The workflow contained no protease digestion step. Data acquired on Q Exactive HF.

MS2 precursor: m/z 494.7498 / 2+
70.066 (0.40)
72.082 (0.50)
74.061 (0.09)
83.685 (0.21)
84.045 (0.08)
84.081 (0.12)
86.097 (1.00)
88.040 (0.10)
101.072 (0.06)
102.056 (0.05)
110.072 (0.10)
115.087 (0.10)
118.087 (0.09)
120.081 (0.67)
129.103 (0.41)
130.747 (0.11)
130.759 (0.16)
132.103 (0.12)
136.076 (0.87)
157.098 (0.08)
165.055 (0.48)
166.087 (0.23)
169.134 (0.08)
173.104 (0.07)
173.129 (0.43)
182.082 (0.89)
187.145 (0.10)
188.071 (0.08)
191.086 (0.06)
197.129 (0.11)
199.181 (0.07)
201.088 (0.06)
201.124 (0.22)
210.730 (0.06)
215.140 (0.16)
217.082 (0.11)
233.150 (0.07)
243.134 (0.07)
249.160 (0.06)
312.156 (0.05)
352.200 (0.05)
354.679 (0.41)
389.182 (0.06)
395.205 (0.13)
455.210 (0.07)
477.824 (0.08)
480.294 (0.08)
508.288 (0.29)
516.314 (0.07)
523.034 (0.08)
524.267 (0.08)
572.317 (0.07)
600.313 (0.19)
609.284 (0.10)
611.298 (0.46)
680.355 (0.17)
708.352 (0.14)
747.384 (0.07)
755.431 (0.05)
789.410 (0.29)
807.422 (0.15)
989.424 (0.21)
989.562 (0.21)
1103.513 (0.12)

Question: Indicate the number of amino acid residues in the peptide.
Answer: A total of 9 residues.

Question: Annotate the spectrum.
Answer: {"y1 +Y": 182.082, "b2 +GV": 157.098, "b4 +TH": 395.205, "b5 +I": 508.288, "b6 +C": 611.298, "b7 +P": 708.352, "b7++": 354.679, "b8 +V": 807.422, "b8-H2O": 789.410, "a2": 129.103, "a5": 480.294, "a7": 680.355, "internal-PV-CO": 169.134, "internal-VT-CO": 173.129, "internal-PV": 197.129, "internal-VT": 201.124, "internal-THI": 352.200, "internal-THIC": 455.210, "P immonium": 70.066, "V immonium": 72.082, "T immonium": 74.061, "L/I immonium": 86.097, "H immonium": 110.072, "Y immonium": 136.076}

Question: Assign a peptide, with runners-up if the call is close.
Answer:
1. GVTHICPVY, probability 99%